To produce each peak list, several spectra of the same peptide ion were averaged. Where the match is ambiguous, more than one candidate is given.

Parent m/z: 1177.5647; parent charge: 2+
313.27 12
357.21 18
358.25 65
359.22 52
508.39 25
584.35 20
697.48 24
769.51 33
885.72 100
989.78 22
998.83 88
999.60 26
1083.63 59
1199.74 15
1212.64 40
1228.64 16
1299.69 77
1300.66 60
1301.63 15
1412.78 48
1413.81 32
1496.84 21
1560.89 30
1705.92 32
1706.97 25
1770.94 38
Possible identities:
- SGDVPEPIM(ox)LSEGQEFNFTIK (90%)
Modified residues: oxidation on M9 | Cleavages seen: 8 of 20 | Residues the ladder does not order: S1-V4, P5-E6, P7-M9, G13-E15, F16-N17, F18-K21
Identified fragments:
313.27 12 unassigned
357.21 18 unassigned
358.25 65 unassigned
359.22 52 unassigned
508.39 25 y4
584.35 20 unassigned
697.48 24 unassigned
769.51 33 y6
885.72 100 y15^2
989.78 22 y17-H2O^2
998.83 88 y17^2
999.60 26 unassigned
1083.63 59 y9
1199.74 15 unassigned
1212.64 40 y10
1228.64 16 unassigned
1299.69 77 y11
1300.66 60 y11 iso1
1301.63 15 unassigned
1412.78 48 y12
1413.81 32 y12 iso1
1496.84 21 unassigned
1560.89 30 unassigned
1705.92 32 unassigned
1706.97 25 unassigned
1770.94 38 unassigned

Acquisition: The sample analysed here came from Zea mays. Ions fragmented via HCD. MS2 resolution: low (0.5 m/z tolerance).